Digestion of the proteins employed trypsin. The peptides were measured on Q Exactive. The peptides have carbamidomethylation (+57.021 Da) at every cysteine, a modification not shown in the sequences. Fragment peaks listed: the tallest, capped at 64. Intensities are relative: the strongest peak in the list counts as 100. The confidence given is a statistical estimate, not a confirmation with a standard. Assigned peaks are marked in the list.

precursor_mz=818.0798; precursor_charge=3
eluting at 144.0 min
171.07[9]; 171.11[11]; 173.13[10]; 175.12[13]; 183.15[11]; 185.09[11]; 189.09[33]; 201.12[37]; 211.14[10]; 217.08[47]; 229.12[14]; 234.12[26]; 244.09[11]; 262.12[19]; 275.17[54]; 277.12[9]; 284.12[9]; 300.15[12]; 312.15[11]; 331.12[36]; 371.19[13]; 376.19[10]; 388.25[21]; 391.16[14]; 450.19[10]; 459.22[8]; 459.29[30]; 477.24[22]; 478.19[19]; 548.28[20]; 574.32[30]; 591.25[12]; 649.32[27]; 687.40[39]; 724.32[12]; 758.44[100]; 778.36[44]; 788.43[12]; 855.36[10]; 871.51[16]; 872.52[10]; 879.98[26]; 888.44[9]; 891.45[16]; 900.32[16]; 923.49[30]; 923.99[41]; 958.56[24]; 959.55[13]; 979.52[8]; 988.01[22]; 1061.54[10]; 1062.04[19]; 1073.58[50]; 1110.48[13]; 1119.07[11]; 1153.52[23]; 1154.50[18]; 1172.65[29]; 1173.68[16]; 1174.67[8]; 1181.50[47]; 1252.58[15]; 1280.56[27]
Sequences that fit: not identified